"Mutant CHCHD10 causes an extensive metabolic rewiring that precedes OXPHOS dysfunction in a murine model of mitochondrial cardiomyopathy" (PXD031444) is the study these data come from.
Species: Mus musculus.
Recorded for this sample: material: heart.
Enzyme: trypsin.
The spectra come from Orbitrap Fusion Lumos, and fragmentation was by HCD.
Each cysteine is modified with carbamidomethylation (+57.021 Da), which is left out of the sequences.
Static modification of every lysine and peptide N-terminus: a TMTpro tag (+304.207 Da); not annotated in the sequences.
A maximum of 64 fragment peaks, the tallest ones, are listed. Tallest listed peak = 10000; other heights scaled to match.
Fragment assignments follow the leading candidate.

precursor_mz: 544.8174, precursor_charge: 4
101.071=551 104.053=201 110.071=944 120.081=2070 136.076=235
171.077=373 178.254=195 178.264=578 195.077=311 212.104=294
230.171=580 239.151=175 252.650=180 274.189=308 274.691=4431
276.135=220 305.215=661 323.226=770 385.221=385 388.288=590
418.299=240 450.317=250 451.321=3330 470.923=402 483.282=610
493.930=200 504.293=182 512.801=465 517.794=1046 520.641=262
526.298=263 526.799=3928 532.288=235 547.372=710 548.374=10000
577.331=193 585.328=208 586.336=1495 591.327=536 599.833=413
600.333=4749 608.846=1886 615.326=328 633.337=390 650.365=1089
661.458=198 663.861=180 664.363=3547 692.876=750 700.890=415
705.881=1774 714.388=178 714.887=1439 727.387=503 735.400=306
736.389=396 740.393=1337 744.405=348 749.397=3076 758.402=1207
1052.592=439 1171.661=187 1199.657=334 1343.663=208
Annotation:
y1	451.321
y2	548.374
y2^2+	274.691
y3	661.458
b5^2+	483.282
b6	1052.592
b6^2+	526.799
b7	1199.657
b7^2+	600.333
b8^2+	664.363
b9^2+	714.887
b10^2+	758.402
b6-18^2+	517.794
b7-18^2+	591.327
b9-18^2+	705.881
b10-18^2+	749.397
a7	1171.661
FQ internal	276.135
Imm-Q	101.071
Imm-M	104.053
Imm-F	120.081
Imm-Y	136.076
intact tag	305.215
Top candidate: RPMLYSFQTSLPK [99%]
PTMs: only the fixed ones
Chemical formula: C88[13C]14H164N20[15N]4O25S
Theoretical neutral mass: 2175.2371 Da
Error: +1.5 ppm
Bond coverage: 8 of 12
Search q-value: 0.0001
Neutral mass: 2175.240 Da